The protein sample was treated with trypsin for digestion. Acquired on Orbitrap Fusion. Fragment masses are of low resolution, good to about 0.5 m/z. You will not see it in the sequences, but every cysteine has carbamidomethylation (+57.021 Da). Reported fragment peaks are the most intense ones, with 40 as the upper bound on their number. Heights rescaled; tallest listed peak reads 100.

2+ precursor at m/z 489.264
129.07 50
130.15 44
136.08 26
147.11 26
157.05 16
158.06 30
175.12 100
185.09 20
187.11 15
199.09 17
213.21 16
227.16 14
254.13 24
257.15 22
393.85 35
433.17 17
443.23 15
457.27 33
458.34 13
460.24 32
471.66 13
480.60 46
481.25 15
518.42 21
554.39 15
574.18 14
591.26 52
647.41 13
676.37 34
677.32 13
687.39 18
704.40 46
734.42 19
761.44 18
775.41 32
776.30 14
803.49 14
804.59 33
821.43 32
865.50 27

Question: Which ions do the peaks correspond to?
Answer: 175.12 -> y1, 518.42 -> y4, 647.41 -> y5, 734.42 -> y6, 821.43 -> y7, 460.24 -> b4, 591.26 -> b5, 704.40 -> b6, 803.49 -> b7, 157.05 -> y1-H2O, 158.06 -> y1-NH3, 257.15 -> y2-NH3, 227.16 -> b2-NH3, 443.23 -> b4-NH3, 574.18 -> b5-NH3, 687.39 -> b6-NH3, 129.07 -> a1, 480.60 -> parent-H2O++

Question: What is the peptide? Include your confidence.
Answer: RSSEMLVR
Confidence in the match: confident, 99%